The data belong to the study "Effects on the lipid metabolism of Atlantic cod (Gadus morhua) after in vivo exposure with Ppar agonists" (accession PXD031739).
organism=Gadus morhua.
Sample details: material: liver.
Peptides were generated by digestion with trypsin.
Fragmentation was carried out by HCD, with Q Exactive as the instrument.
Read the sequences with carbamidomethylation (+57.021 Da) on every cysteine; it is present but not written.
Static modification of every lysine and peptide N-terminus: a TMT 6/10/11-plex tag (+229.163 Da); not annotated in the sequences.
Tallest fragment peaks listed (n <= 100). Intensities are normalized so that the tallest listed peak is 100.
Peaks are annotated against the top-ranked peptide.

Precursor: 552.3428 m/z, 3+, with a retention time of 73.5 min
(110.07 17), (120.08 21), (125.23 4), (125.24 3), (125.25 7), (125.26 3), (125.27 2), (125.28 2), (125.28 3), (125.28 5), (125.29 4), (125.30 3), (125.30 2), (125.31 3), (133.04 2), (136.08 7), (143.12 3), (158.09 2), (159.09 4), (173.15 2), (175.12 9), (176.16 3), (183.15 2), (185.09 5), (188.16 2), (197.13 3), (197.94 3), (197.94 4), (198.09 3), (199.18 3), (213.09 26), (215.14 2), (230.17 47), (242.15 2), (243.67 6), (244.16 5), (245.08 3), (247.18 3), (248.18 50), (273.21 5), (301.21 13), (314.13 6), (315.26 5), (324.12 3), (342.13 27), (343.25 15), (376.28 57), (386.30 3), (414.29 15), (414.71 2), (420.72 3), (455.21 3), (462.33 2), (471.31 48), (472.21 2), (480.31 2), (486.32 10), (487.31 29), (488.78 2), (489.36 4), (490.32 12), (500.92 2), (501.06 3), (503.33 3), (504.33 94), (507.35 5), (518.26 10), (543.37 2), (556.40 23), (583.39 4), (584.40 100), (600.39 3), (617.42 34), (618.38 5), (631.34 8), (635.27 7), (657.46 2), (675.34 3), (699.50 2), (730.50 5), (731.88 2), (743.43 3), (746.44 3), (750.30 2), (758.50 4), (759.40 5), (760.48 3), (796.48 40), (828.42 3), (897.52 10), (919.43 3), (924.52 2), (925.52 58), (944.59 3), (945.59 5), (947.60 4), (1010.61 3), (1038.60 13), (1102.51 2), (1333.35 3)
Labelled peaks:
y1 376.28
y2 504.33
y3 617.42
y4 730.50
b1 301.21
b2 414.29
b3 471.31
b4 584.40
b6 796.48
b7 925.52
b8 1038.60
y2-H2O 486.32
y2-NH3 487.31
y2-NH3++ 244.16
y3-NH3 600.39
a1 273.21
a2 386.30
a4 556.40
a7 897.52
a8 1010.61
PD-CO internal 185.09
PD internal 213.09
IQ internal 242.15
DE internal 245.08
PDE-H2O internal 324.12
PDE internal 342.13
LPDE internal 455.21
whole tag 230.17
Match: AIGLPDELIQK
ID confidence: firm
Modifications: only the fixed ones
Molecular formula: C70[13C]8H133N15[15N]2O21
Theoretical neutral mass: 1654.0071 Da
Protein match: Fatty acid binding protein 1b, tandem duplicate 1 (fabp1, A0A8C5B9V1)